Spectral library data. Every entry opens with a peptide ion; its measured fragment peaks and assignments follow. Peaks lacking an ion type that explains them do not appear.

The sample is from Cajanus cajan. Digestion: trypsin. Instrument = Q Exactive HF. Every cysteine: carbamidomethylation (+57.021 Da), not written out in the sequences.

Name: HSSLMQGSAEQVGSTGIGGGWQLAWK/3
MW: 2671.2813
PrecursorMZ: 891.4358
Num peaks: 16
130.087 23 y1-17
147.113 36 y1
258.109 21 internal-EQ
333.191 24 y2
404.228 37 y3
517.313 28 y4
556.254 26 b5
684.315 36 b6
828.364 34 b8
945.492 38 y8
1002.511 100 y9
1028.446 78 b10
1156.505 79 b11
1172.624 33 y11
1255.579 29 b12
1417.716 38 y14
Estimated probability: 99%

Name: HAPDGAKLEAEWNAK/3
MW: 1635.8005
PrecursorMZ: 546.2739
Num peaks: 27
130.086 14 y1-17
147.113 17 y1
159.091 19 imm. W
181.108 59 a2
209.103 100 b2
213.087 9 internal-PD
215.139 6 internal-LE-28
218.150 17 y2
243.134 6 internal-LE
270.108 17 internal-PDG
301.130 6 internal-WN
315.165 8 y3-17
332.192 14 y3
341.145 20 internal-APDG
469.240 10 internal-PDGAK
478.205 6 b5
501.246 6 y4-17
518.272 18 y4
521.246 7 a6
549.241 24 b6
647.309 6 y5
714.859 9 y13^2
718.352 22 y6
829.381 7 y7-18
847.394 24 y7
960.479 20 y8
1088.573 7 y9
Estimated probability: 99%